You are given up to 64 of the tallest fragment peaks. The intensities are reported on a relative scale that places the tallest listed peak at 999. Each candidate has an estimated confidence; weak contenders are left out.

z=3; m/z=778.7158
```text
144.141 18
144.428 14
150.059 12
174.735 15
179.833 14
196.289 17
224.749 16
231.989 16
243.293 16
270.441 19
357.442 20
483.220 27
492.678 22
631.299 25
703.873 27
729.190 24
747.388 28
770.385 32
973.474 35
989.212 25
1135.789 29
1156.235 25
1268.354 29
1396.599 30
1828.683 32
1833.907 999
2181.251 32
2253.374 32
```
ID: VGSGAEPGEGSPGSRPGPIQADSPK
Probability correct: 0.60
Could also be: nothing close
Observed mass: 2333.126 Da
Matched peaks:
```text
144.141 18 "?"
144.428 14 "?"
150.059 12 "?"
174.735 15 "?"
179.833 14 "?"
196.289 17 "?"
224.749 16 "?"
231.989 16 "?"
243.293 16 "?"
270.441 19 "?"
357.442 20 "?"
483.220 27 "b6-H2O"
492.678 22 "?"
631.299 25 "?"
703.873 27 "y14++"
729.190 24 "?"
747.388 28 "y15++"
770.385 32 "?"
973.474 35 "y20-NH3++"
989.212 25 "?"
1135.789 29 "?"
1156.235 25 "?"
1268.354 29 "?"
1396.599 30 "?"
1828.683 32 "?"
1833.907 999 "y19"
2181.251 32 "?"
2253.374 32 "?"
```

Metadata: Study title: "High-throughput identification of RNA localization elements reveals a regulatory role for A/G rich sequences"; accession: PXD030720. Origin (species): Mus musculus. Sample conditions: material: RNA pull-down eluate from differentiated neuronal cell lysate; extract: desthiobiotinylated RNA affinity purification. Peptides were generated by digestion with trypsin. Measured on Q Exactive HF. Processing: isotope clusters collapsed and converted to charge 1; other peaks left as measured.